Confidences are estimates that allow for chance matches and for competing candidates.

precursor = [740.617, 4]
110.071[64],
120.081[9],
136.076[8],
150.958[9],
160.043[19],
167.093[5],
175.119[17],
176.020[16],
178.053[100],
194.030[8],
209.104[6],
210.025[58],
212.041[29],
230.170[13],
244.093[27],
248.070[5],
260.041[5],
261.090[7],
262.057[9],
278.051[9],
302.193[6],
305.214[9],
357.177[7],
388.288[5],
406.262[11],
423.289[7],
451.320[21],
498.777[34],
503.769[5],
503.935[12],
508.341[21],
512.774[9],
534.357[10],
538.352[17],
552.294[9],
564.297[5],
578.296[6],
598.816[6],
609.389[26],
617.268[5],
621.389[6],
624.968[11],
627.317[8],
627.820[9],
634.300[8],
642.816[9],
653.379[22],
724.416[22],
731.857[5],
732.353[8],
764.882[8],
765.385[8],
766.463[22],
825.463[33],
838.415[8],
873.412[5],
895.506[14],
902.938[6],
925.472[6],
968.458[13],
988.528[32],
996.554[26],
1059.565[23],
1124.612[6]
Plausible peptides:
#1 TK(+304.21)SC(+57.02)SGVMEFSTSGHAYTDTGK(+304.21): 0.99
Molecular formula: C113[13C]14H201N29[15N]4O43S2
Theoretical neutral mass: 2958.4349 Da
Bonds covered: 15 of 21
Residues the ladder does not order: T1-K2, C4-G6, S11-G14
Peak identities: 110.071 [H immonium], 120.081 [F immonium], 136.076 [Y immonium], 302.193 [b3-H2O^2+], 305.214 [whole tag], 451.320 [y1], 503.769 [b7-H2O^2+], 508.341 [y2], 512.774 [b7^2+], 534.357 [b2], 578.296 [b8^2+], 598.816 [y8^2+], 609.389 [y3], 621.389 [b3], 634.300 [b15^3+], 642.816 [b9^2+], 724.416 [y4], 764.882 [y12^2+], 765.385 [y12^2+ isotope], 825.463 [y5], 838.415 [y13^2+], 873.412 [b14-H2O^2+], 902.938 [y14^2+], 925.472 [b6], 968.458 [y15^2+], 988.528 [y6], 1059.565 [y7]

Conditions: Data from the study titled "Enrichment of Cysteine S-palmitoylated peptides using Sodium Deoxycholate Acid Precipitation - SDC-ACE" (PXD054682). The study's record names Acyrthosiphon pisum and Mus musculus. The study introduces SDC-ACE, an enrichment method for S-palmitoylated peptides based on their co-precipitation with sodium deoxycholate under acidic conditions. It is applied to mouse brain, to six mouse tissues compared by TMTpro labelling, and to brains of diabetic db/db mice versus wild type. The sample: material: tissue membrane protein fraction (pooled TMT mix of six tissues); tmt channels: kidney, heart, brain, liver, brown adipose tissue, white adipose tissue (2 replicates each), tissue mixture; extract: SDC-ACE enriched de-palmitoylated peptides; method: TMTpro labelling, high pH RP fractionation, Orbitrap Exploris 480, HCD; fraction: high pH fraction 05. Digestion: trypsin. Frag. method: HCD.